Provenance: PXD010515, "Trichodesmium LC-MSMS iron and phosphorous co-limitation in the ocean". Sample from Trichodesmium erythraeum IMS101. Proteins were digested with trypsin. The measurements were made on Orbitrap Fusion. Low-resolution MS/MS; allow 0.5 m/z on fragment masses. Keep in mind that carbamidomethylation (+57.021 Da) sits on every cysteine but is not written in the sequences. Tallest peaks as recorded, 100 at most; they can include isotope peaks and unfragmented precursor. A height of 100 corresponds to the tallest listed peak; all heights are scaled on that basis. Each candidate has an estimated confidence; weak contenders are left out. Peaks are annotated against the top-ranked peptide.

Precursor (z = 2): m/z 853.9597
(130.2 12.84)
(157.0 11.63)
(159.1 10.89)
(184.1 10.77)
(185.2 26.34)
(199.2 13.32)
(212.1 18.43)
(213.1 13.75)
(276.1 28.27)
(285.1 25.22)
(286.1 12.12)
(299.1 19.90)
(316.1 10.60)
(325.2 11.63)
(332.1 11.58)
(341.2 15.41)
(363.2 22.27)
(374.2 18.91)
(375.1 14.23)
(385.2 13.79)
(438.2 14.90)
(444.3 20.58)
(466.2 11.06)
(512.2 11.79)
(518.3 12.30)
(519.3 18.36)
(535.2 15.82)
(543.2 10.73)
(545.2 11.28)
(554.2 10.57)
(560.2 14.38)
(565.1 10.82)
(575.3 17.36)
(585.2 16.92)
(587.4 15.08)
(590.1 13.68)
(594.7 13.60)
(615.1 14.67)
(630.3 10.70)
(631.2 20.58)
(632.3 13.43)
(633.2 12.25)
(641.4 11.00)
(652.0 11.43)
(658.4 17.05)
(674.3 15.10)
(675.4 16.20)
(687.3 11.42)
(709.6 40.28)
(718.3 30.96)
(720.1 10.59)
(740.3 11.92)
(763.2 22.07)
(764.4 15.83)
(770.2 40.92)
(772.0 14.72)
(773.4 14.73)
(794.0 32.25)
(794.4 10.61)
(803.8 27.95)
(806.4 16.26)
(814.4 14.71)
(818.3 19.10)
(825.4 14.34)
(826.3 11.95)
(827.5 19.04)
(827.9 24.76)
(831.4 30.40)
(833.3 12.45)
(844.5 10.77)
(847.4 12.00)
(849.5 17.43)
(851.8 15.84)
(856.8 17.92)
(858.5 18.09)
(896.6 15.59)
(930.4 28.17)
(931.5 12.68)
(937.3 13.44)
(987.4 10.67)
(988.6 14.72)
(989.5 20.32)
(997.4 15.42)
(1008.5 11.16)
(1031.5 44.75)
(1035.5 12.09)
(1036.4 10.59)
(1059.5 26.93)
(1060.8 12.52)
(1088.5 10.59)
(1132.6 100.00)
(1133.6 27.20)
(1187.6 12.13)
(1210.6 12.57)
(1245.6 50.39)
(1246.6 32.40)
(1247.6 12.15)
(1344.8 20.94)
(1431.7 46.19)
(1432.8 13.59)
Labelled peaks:
mz,ion
374.2,y4
560.2,y6
631.2,y7
718.3,y8
831.4,y9
930.4,y10
1031.5,y11
1132.6,y12
1245.6,y13
1344.8,y14
1431.7,y15
276.1,b2
363.2,b3
575.3,b5
989.5,b9
543.2,y6-NH3
814.4,y9-NH3
444.3,b4-H2O
658.4,b6-H2O
858.5,b8-H2O
1059.5,b10-NH3
931.5,y10 isotope
1133.6,y12 isotope
1246.6,y13 isotope
1432.8,y15 isotope
Candidate: M[Oxidation]KSVITTVISAADAAGR - 99%
Mods: oxidation on M1
Formula: C71H127N21O25S
Precursor mass error: +0.9 ppm
Bonds covered: 11 of 16
From protein: Phycobilisome protein (Tery_0996, Q117F0)
Protein positions: 1-17
Protein's organism: Trichodesmium erythraeum
Order not fixed by the main ion series: M1-K2, A12-D13, A14-R17